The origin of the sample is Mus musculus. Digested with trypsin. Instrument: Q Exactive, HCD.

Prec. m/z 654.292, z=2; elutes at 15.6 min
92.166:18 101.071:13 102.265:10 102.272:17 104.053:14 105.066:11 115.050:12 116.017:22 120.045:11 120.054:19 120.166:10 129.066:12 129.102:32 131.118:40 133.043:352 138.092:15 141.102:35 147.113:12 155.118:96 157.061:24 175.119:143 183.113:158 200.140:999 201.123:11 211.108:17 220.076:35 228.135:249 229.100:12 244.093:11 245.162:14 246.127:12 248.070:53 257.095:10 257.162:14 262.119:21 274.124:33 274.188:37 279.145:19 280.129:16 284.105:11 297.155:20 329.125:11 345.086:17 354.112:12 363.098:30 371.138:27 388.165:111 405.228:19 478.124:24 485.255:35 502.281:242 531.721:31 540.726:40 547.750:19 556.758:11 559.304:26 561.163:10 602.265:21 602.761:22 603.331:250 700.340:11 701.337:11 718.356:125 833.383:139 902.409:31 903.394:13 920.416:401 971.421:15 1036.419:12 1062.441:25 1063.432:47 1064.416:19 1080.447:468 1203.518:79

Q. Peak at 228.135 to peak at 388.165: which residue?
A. They sit 160.030 apart, and that matches cysteine (C) with carbamidomethylation (residue mass 160.031).

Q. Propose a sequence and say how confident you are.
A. NLC[+57.0215]SDDTPMVR (99%)

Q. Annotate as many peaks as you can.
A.
* 175.119 = y1 +R
* 274.188 = y2 +V
* 405.228 = y3 +M
* 502.281 = y4 +P
* 603.331 = y5 +T
* 718.356 = y6 +D
* 833.383 = y7 +D
* 920.416 = y8 +S
* 1080.447 = y9 +C[+57.0215]
* 540.726 = y9(2+)
* 228.135 = b2 +NL
* 388.165 = b3 +C[+57.0215]
* 257.162 = y2-NH3
* 485.255 = y4-NH3
* 700.340 = y6-H2O
* 902.409 = y8-H2O
* 903.394 = y8-NH3
* 1062.441 = y9-H2O
* 531.721 = y9-H2O(2+)
* 211.108 = b2-NH3
* 371.138 = b3-NH3
* 200.140 = a2
* 220.076 = C[+57.0215]S-CO internal
* 229.100 = PM internal
* 246.127 = LC[+57.0215]-CO internal
* 248.070 = C[+57.0215]S internal
* 274.124 = LC[+57.0215] internal
* 345.086 = C[+57.0215]SD-H2O internal
* 363.098 = C[+57.0215]SD internal
* 478.124 = C[+57.0215]SDD internal
* 104.053 = M immonium
* 133.043 = C(cam) immonium

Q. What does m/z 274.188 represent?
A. Assignment for m/z 274.188: y2, i.e. the last 2 residues (VR), charge 1+.

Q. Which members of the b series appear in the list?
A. b2 and b3.

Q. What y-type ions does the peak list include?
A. y1, y2, y3, y4, y5, y6, y7, y8 and y9.

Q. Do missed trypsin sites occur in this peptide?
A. No.